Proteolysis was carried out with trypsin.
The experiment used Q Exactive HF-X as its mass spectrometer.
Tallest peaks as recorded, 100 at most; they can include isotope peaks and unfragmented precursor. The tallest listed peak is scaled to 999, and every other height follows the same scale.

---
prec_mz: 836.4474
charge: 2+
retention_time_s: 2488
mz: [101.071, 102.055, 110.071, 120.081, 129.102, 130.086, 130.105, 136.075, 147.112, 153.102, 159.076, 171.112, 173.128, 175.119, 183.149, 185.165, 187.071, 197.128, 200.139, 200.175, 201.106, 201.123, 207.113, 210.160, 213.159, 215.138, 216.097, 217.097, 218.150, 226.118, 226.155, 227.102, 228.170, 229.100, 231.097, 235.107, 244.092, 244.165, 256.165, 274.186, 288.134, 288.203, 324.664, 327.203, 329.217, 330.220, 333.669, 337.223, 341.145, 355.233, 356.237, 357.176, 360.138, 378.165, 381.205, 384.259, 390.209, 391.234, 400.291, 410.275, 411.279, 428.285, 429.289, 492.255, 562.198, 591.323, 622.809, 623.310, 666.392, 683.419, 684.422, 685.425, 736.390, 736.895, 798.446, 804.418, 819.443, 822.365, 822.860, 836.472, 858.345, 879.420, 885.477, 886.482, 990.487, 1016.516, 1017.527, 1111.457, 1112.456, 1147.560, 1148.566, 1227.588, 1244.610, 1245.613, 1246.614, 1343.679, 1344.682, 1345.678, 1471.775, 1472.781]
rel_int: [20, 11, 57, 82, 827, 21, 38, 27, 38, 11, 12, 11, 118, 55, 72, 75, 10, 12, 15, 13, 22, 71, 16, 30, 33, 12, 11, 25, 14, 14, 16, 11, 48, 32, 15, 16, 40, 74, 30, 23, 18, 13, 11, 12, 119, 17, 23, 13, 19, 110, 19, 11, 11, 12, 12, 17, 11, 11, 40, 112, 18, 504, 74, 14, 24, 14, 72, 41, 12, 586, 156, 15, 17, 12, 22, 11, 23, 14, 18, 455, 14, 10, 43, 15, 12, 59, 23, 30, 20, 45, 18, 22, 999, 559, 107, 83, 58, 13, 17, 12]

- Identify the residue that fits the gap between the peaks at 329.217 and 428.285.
  gap=99.068; residue=valine (V); residue mass=99.068

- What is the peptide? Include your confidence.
  TVKVPMMSDPQAVLR 99%

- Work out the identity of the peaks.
  175.119 -> y1 +R, 288.203 -> y2 +L, 683.419 -> y6, 798.446 -> y7 +D, 885.477 -> y8 +S, 1016.516 -> y9 +M, 1147.560 -> y10 +M, 1244.610 -> y11 +P, 622.809 -> y11^2+, 1343.679 -> y12 +V, 1471.775 -> y13 +K, 736.390 -> y13^2+, 201.123 -> b2 +TV, 329.217 -> b3 +K, 428.285 -> b4 +V, 666.392 -> y6-NH3, 1227.588 -> y11-NH3, 410.275 -> b4-H2O, 173.128 -> a2, 400.291 -> a4, 171.112 -> AV internal, 185.165 -> VL-CO internal, 197.128 -> VP internal, 200.175 -> VK-CO internal, 201.106 -> PM-CO internal, 213.159 -> VL internal, 226.118 -> PQ internal, 228.170 -> VK internal, 229.100 -> PM internal, 341.145 -> DPQ internal, 360.138 -> PMM internal, 562.198 -> PMMSD internal, 101.071 -> Q immonium, 330.220 -> b3 13C, 411.279 -> b4-H2O 13C, 429.289 -> b4 13C, 623.310 -> y11^2+ 13C, 684.422 -> y6 13C, 685.425 -> y6 13C2, 736.895 -> y13^2+ 13C, 886.482 -> y8 13C, 1017.527 -> y9 13C, 1148.566 -> y10 13C, 1245.613 -> y11 13C, 1246.614 -> y11 13C2, 1344.682 -> y12 13C, 1345.678 -> y12 13C2, 1472.781 -> y13 13C

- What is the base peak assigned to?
  The peak at m/z 1244.610 is assigned to y11, which represents the last 11 residues (PMMSDPQAVLR), charge 1+.

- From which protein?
  Pigment epithelium-derived factor (SERPINF1, Q95121, Bos taurus), residues 236 to 250.

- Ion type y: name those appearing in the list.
  y1, y2, y6, y7, y8, y9, y10, y11, y12 and y13.